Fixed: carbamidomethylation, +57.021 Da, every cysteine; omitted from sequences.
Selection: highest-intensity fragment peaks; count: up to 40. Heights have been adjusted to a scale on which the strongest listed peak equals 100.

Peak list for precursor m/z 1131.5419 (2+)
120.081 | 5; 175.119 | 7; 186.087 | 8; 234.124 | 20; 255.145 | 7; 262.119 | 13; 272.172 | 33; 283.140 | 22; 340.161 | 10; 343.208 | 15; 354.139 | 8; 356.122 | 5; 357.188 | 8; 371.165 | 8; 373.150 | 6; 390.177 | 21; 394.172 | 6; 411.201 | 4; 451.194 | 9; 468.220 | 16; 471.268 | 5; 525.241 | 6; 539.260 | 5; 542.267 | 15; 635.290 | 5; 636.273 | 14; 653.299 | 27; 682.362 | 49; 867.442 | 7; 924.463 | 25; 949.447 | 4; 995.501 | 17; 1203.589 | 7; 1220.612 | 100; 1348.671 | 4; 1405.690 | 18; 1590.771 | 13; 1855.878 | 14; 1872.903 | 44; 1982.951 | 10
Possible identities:
  NFQPGQGQGQPQAGGQPNQAPR [0.99]
PTMs: none | Explained intensity: 83% | Bond coverage: 14 of 21 | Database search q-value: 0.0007 | From protein: SFRICE_004647 (LOC118263282, A0A2H1WRS1) | Organism: Spodoptera frugiperda | Precursor neutral mass: 2261.069 Da | Order not shown by the fragments: N1-F2, P4-Q6, G7-Q8, P11-Q12, G15-Q16, P17-N18
Explained peaks: 120.081 is imm F, 175.119 is y_1, 186.087 is int(GQ), 234.124 is a_2, 255.145 is y_2-NH3, 262.119 is b_2, 272.172 is y_2, 283.140 is int(QPG), 340.161 is int(QPN), 343.208 is y_3, 371.165 is int(GQGQ), 373.150 is b_3-NH3, 390.177 is b_3, 411.201 is int(QPGQ), 468.220 is int(QPNQ), 471.268 is y_4, 525.241 is int(PGQGQG), 539.260 is int(PQAGGQ), 682.362 is y_6, 867.442 is y_8, 924.463 is y_9, 995.501 is y_10, 1203.589 is y_12-NH3, 1220.612 is y_12, 1348.671 is y_13, 1405.690 is y_14, 1590.771 is y_16, 1855.878 is y_19-NH3, 1872.903 is y_19

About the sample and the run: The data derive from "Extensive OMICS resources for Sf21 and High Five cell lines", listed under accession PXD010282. The study covers Spodoptera frugiperda and Trichoplusia ni. Sample conditions: strain: Sf21; material: cells; extract: tryptic peptides, high pH reversed-phase prefractionated; method: MaxQuant Andromeda peak list, HCD FTMS. Proteins were digested with trypsin. Note that fragments of known charge are reported as if singly charged.